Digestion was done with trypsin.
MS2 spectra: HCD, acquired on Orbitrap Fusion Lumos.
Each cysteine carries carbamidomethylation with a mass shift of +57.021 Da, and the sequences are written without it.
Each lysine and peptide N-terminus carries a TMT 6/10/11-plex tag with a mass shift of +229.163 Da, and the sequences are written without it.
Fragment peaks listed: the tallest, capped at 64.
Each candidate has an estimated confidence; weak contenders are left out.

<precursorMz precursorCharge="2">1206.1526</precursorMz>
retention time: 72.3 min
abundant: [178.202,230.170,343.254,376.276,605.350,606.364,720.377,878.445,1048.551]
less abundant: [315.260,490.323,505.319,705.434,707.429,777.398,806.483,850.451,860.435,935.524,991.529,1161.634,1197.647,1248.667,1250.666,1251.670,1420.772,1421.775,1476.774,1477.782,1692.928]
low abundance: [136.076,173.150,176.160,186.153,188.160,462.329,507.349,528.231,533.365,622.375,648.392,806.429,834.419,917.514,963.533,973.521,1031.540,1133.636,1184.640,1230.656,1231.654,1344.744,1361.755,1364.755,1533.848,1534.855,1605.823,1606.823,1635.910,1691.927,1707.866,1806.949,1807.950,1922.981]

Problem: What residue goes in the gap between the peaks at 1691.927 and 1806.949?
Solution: They sit 115.022 apart, and that matches aspartate (D) (residue mass 115.027).

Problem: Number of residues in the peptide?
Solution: 18 residues.

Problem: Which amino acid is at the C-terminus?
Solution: Lysine, written K.

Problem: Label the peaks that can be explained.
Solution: 376.276 is y1 +K, 505.319 is y2 +E, 606.364 is y3 +T, 705.434 is y4 +V, 806.483 is y5 +T, 935.524 is y6 +E, 1250.666 is y9 +SLD, 1420.772 is y11 +GI, 1533.848 is y12 +L, 1691.927 is y14 +GT, 1806.949 is y15 +D, 343.254 is b1 +L, 490.323 is b2 +F, 605.350 is b3 +D, 720.377 is b4 +D, 777.398 is b5 +G, 878.445 is b6 +T, 991.529 is b7 +L, 1048.551 is b8 +G, 1161.634 is b9 +I, 1248.667 is b10 +S, 1361.755 is b11 +L, 1476.774 is b12 +D, 1605.823 is b13 +E, 917.514 is y6-H2O, 860.435 is b6-H2O, 973.521 is b7-H2O, 1230.656 is b10-H2O, 315.260 is a1, 462.329 is a2, 850.451 is a6, 963.533 is a7, 1133.636 is a9, 1197.647 is precursor-NH3 2+, 230.170 is whole tag, 1251.670 is y9 iso1, 1421.775 is y11 iso1, 1534.855 is y12 iso1, 1606.823 is b13 iso1, 1807.950 is y15 iso1

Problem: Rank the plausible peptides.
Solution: LFDDGTLGISLDETVTEK [near certain]

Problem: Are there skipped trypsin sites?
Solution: No missed cleavages.